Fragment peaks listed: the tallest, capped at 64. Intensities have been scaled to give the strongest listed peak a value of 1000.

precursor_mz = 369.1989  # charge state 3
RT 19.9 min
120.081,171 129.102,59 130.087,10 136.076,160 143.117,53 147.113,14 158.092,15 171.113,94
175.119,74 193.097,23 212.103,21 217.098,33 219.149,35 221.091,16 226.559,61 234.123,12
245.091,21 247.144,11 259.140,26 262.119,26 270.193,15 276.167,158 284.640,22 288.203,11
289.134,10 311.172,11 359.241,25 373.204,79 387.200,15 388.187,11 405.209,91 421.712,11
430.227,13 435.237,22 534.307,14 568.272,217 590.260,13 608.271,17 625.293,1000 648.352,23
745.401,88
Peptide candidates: {"VFNPNVC[+57.0215]KK": "98%"}
Mods: carbamidomethylation on C7 | Molecular formula: C49H80N14O13S | Monoisotopic mass: 1104.5750 Da | Error: -0.1 ppm | Bonds covered: 6 of 8 | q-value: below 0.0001 | Protein match: Transcription termination/antitermination protein NusG (nusG, H9UCM8) | Location: 179-187 | Protein's organism: Fervidobacterium pennivorans | Neutral mass: 1104.575 Da | Termini: one end was not made by the enzyme | Order not fixed by the main ion series: V1-F2, C7-K8
Assignments:
120.081,171[immonium F] 129.102,59[y1-H2O] 130.087,10[y1-NH3] 136.076,160[n/a] 143.117,53[n/a] 147.113,14[y1] 158.092,15[n/a] 171.113,94[n/a]
175.119,74[n/a] 193.097,23[n/a] 212.103,21[n/a] 217.098,33[n/a] 219.149,35[a2] 221.091,16[n/a] 226.559,61[n/a] 234.123,12[n/a]
245.091,21[n/a] 247.144,11[b2] 259.140,26[n/a] 262.119,26[n/a] 270.193,15[n/a] 276.167,158[n/a] 284.640,22[n/a] 288.203,11[n/a]
289.134,10[n/a] 311.172,11[n/a] 359.241,25[n/a] 373.204,79[y6 2+] 387.200,15[n/a] 388.187,11[n/a] 405.209,91[n/a] 421.712,11[y7-NH3 2+]
430.227,13[y7 2+] 435.237,22[y3] 534.307,14[y4] 568.272,217[n/a] 590.260,13[n/a] 608.271,17[n/a] 625.293,1000[n/a] 648.352,23[y5]
745.401,88[y6]

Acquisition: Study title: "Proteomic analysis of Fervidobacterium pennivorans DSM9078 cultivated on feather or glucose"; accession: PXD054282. Organism: Fervidobacterium pennivorans DSM 9078. Sample details: strain: DSM 9078; genome: CP003260. Digestion protease: trypsin. The instrument in this experiment was Orbitrap Exploris 480.